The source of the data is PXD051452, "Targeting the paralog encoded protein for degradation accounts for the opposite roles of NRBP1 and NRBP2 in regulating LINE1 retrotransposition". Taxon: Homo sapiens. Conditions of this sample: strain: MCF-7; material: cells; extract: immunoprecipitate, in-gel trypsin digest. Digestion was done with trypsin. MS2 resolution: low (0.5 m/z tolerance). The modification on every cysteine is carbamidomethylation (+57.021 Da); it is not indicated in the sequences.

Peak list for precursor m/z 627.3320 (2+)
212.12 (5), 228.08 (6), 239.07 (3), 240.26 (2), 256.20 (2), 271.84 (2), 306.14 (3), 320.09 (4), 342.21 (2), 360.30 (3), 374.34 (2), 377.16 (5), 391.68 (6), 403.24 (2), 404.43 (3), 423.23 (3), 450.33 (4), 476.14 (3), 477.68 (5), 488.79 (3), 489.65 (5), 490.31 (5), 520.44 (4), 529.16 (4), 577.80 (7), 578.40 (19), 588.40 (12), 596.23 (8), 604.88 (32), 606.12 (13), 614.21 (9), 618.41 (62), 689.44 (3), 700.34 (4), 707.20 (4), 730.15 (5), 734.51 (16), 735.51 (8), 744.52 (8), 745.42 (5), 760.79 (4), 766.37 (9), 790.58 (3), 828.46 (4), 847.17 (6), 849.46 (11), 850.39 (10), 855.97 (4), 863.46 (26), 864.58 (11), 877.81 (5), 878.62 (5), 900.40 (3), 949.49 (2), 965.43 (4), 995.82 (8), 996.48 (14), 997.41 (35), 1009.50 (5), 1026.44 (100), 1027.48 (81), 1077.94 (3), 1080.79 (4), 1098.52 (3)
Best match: VKYETE[Methyl]LAMR
Confidence: good
Modifications: methylation on E6 | Precursor mass error: +0.7 ppm | Share of listed intensity explained: 52% | Backbone bonds with an ion: 6 of 9 | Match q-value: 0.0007 | Protein match: Keratin, type I cytoskeletal 18 (KRT18, P05783) | Protein positions: 166-175 | Species: Homo sapiens
Peaks accounted for:
| m/z | ion |
|---|---|
| 228.08 | b2 |
| 306.14 | y2 |
| 360.30 | y3-NH3 |
| 374.34 | b3-NH3 |
| 377.16 | y3 |
| 490.31 | y4 |
| 520.44 | b4 |
| 618.41 | precursor-H2O(2+) |
| 734.51 | y6 |
| 735.51 | y6 M+1 |
| 849.46 | a7 |
| 863.46 | y7 |
| 864.58 | y7 M+1 |
| 1009.50 | y8-NH3 |
| 1026.44 | y8 |
| 1027.48 | y8 M+1 |